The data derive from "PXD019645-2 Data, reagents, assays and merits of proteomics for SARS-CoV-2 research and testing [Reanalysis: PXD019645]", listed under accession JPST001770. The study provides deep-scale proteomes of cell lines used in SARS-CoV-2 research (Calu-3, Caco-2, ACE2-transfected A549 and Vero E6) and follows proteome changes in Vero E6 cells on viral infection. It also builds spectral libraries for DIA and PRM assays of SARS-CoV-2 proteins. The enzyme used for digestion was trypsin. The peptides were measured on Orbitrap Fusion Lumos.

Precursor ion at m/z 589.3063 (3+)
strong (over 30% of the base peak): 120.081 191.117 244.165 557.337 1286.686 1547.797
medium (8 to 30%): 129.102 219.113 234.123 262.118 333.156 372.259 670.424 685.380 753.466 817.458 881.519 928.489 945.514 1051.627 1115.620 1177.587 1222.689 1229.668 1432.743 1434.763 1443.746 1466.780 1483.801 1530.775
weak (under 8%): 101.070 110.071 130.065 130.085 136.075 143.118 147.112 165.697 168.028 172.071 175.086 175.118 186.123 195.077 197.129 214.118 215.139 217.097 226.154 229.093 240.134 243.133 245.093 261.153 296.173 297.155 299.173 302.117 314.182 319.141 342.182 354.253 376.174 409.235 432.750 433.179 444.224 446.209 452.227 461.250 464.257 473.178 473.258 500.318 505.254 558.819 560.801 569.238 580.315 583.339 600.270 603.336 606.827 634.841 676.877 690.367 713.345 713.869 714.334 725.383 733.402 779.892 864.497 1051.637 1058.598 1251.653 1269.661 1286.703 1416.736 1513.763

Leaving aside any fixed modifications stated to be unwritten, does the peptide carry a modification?
Yes, specifically oxidation on M10.

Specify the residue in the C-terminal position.
Lysine [K].

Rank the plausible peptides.
AFNFGNGLQM(ox)LGQKPK (99%)

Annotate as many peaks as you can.
101.07 Q immonium, 120.08 F immonium, 129.10 y1-H2O, 130.09 y1-NH3, 147.11 y1, 172.07 int. GN, 191.12 a2, 219.11 b2, 226.15 y2-H2O, 229.09 int. GNG, 234.12 int. FN-CO, 244.17 y2, 262.12 int. FN, 299.17 int. GLQ, 314.18 int. GQK, 319.14 int. NFG, 333.16 b3, 372.26 y3, 409.24 y7²⁺, 433.18 int. NFGN, 446.21 int. GLQM(ox), 473.26 y8²⁺, 500.32 y4, 557.34 y5, 606.83 y11-NH3²⁺, 670.42 y6, 817.46 y7, 881.52 y8-CH4SO, 928.49 y8-NH3, 945.51 y8, 1051.63 y10-CH4SO, 1058.60 y9, 1115.62 y10, 1222.69 y12-CH4SO, 1229.67 y11, 1269.66 y12-NH3, 1286.69 y12, 1416.74 y13-NH3, 1483.80 y14-CH4SO, 1530.78 y14-NH3, 1547.80 y14

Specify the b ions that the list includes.
b2 and b3.

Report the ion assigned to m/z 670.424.
The ion y6 accounts for m/z 670.424: the last 6 residues (LGQKPK), charge 1+.